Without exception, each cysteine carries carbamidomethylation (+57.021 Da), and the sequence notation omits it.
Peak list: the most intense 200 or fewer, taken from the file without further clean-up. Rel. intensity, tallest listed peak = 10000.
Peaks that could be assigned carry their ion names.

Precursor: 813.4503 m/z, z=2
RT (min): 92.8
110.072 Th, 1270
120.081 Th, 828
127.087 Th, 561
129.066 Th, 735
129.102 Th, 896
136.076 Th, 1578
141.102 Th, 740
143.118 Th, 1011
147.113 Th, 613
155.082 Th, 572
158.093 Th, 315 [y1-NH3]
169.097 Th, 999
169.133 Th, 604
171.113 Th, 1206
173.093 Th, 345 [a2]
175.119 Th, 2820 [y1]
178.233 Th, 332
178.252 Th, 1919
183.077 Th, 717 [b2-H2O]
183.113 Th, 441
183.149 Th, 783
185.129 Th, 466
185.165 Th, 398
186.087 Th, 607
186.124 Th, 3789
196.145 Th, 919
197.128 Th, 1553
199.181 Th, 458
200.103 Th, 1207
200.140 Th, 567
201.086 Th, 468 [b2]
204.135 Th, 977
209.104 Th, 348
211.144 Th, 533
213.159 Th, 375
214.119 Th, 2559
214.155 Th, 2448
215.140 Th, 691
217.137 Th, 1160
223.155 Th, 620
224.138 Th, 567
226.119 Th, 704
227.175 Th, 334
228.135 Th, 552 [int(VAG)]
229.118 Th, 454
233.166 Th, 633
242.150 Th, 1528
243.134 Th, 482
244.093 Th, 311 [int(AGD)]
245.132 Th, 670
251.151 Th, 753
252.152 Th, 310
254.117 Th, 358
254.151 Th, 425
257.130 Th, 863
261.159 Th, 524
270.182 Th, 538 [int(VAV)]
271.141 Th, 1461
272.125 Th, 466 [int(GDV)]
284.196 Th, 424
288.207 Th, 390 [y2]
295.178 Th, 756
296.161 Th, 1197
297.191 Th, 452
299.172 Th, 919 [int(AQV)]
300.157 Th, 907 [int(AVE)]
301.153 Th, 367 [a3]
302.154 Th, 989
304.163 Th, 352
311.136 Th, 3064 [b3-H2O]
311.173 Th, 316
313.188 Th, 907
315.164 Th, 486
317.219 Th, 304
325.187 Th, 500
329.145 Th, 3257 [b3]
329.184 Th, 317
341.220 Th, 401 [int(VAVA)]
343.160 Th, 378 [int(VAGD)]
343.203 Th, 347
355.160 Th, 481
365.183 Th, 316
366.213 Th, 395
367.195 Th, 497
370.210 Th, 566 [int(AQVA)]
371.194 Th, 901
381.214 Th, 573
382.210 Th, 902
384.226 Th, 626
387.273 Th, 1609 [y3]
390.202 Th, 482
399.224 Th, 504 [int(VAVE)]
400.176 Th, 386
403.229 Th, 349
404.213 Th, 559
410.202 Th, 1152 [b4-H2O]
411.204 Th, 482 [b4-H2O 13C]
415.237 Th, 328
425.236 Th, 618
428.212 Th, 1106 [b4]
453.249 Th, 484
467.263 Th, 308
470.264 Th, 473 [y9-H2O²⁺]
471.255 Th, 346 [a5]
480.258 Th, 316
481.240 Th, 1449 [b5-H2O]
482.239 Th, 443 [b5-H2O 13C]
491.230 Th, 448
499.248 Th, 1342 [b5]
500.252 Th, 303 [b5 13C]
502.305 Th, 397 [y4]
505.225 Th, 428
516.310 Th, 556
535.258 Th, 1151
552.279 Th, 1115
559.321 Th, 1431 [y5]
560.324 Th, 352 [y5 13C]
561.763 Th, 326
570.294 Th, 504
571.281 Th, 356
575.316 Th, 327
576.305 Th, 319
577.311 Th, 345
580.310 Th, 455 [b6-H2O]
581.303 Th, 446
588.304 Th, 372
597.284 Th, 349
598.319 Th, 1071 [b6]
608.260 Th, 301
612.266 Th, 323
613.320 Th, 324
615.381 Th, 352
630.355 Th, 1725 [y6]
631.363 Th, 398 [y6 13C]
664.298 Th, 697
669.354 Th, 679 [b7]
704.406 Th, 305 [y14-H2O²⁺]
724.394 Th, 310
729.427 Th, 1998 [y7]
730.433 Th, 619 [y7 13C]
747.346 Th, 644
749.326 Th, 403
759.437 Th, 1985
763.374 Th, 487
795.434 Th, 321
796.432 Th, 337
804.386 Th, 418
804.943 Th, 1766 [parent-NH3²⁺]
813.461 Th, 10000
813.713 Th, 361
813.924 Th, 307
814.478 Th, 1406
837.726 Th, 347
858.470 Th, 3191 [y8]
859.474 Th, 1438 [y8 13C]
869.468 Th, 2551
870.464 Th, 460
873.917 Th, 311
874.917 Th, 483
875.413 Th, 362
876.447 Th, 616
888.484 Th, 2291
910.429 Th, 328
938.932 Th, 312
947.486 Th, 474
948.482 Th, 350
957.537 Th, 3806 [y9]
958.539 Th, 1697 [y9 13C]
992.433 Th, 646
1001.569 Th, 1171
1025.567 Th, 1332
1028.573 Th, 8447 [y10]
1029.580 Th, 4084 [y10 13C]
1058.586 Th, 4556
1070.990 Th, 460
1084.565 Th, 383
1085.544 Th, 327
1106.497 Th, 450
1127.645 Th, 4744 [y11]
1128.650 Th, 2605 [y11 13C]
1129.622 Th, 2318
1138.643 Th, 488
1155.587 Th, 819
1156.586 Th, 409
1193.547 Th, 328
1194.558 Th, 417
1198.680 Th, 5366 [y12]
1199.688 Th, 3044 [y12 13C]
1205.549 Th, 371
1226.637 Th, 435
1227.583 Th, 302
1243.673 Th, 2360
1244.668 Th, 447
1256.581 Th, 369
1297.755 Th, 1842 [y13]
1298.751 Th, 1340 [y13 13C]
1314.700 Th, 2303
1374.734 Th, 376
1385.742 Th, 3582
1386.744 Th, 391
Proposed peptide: EAQVAVAVEVAGDVIR
Estimated confidence: 99%
Alternatives: -
Mods: none
Chemical formula: C70H120N20O24
Mass error: +4.7 ppm
Bonds covered: 14 of 15
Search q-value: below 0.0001
Another precursor seems to contribute: QIAANAGLEGSVIVER/2 at m/z 813.95, with b2 242.150, y2 304.163, b3 313.188, b4 384.226, y3 403.229, y5 615.381, y7 759.437, y8 888.484, y9 1001.569, y10 1058.586, y11 1129.622, y12 1243.673, y13 1314.700, y14 1385.742

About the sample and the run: Sample origin: Moorella thermoacetica ATCC 39073. Sample conditions: strain: ATCC 39073. Proteolysis was carried out with trypsin. The instrument was Orbitrap Fusion Lumos, and the fragmentation method was HCD.